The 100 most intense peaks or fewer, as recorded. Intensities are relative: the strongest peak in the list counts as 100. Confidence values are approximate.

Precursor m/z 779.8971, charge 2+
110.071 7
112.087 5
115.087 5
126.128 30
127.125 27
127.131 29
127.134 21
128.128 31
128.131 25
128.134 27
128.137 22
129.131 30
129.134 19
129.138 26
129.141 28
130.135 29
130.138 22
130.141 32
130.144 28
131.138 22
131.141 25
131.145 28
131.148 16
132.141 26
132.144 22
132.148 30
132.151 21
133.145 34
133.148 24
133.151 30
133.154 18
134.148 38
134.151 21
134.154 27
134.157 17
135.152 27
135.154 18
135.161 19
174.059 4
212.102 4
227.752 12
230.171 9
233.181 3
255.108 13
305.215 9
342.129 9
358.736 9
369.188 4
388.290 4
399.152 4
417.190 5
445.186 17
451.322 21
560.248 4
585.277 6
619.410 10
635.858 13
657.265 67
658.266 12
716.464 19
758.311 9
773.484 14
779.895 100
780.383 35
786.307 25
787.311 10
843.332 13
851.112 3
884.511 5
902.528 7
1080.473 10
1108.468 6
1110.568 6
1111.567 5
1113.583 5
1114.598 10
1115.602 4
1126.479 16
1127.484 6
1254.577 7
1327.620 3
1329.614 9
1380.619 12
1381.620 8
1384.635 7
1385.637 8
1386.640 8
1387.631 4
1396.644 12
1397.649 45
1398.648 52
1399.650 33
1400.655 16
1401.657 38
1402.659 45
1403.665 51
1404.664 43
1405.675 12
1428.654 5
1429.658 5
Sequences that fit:
#1 [+42.0106]-MDRPDEGPPAK[+304.2071] (firm, 99%)
Mods: acetylation on the N-terminus and a TMTpro tag on K11
Calculated mass: 1557.7782 Da
Mass error: +0.9 ppm
Explained intensity: 69%
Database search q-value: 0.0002
Organism: Homo sapiens
Measured neutral mass: 1557.780 Da
Marked peaks: prec(2+) at 779.895 | b5 at 657.265 | tag reporter at 134.148 | tag reporter at 133.145 | tag reporter at 130.141 | tag reporter at 128.128 | tag reporter at 132.148 | tag reporter at 133.151 | tag reporter at 129.131 | tag reporter at 126.128 | tag reporter at 130.135 | tag reporter at 127.131 | tag reporter at 130.144 | tag reporter at 129.141 | tag reporter at 131.145 | tag reporter at 127.125 | tag reporter at 135.152 | tag reporter at 128.134 | tag reporter at 134.154 | tag reporter at 132.141 | tag reporter at 129.138 | tag reporter at 131.141 | tag reporter at 128.131 | b6 at 786.307 | tag reporter at 133.148 | tag reporter at 131.138 | tag reporter at 128.137 | tag reporter at 130.138 | tag reporter at 132.144 | tag reporter at 134.151 | tag reporter at 127.134 | y1 at 451.322 | tag reporter at 132.151 | tag reporter at 129.134 | y4 at 716.464 | tag reporter at 135.161 | tag reporter at 133.154 | tag reporter at 135.154 | b3 at 445.186 | tag reporter at 134.157 | tag reporter at 131.148 | y5 at 773.484 | b7 at 843.332 | y9(2+) at 635.858 | b5 isotope at 658.266 | y8 at 1114.598 | y3 at 619.410 | b6 isotope at 787.311 | a10 at 1080.473 | int. PDE at 342.129 | a6 at 758.311 | whole tag at 305.215 | y6 at 902.528 | b10 at 1108.468 | a3 at 417.190 | y6-H2O at 884.511 | immonium R-NH3 at 112.087 | y8 isotope at 1115.602 | int. PDEG at 399.152 | b1 at 174.059 | int. DRP at 369.188

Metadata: Organism: Homo sapiens. Sample details: material: cells. Enzymatic digestion was performed using trypsin. Fragmentation mode: HCD.